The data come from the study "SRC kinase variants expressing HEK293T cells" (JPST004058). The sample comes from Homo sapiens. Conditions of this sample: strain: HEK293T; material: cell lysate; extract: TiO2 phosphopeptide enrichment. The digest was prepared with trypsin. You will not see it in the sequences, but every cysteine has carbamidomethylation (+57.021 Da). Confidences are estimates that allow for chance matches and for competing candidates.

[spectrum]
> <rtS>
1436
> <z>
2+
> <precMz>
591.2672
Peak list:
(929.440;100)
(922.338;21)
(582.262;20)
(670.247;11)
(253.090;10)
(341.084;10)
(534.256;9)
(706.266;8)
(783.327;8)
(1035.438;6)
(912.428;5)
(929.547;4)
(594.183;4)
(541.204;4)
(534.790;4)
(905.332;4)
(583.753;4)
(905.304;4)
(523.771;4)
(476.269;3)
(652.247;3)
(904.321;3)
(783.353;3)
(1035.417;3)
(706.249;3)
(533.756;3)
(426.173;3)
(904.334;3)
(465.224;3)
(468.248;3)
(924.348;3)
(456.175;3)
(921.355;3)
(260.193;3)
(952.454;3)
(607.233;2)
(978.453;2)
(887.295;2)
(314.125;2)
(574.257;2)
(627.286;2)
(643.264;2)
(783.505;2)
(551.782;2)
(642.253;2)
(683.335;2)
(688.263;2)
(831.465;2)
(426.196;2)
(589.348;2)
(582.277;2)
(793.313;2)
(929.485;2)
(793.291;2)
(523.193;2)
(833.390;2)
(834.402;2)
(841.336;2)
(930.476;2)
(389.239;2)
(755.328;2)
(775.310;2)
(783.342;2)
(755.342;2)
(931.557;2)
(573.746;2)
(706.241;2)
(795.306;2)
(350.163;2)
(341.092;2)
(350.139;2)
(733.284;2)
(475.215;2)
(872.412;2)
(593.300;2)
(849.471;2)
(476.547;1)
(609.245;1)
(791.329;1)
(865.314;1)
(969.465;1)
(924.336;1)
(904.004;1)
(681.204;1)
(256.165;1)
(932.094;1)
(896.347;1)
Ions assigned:
| m/z | ion |
|---|---|
| 260.193 | y2 +IK |
| 389.239 | y3 +E |
| 476.269 | y4 +S |
| 589.348 | y5 +I |
| 929.440 | y7 +PY(ph) |
| 465.224 | y7²⁺ |
| 533.756 | y8²⁺ +H |
| 253.090 | b2 +DH |
| 350.139 | b3 +P |
| 706.266 | b5 +Y(ph)I |
| 793.291 | b6 +S |
| 922.338 | b7 +E |
| 1035.417 | b8 +I |
| 912.428 | y7-NH3 |
| 688.263 | b5-H2O |
| 904.321 | b7-H2O |
| 582.262 | precursor-H2O²⁺ |
| 341.092 | internal PY(ph) |
| 541.204 | internal PY(ph)IS |
| 670.247 | internal PY(ph)ISE |
| 783.327 | internal PY(ph)ISEI |
| 905.332 | b7-H2O iso1 |
Best match: DHPY(ph)ISEIK
Confidence: confident
Modified residues: phosphorylation on Y4; Elemental formula: C50H77N12O19P; Mass error: +2.8 ppm; Organism: Homo sapiens; Precursor neutral mass: 1180.520 Da; Order taken from the database: none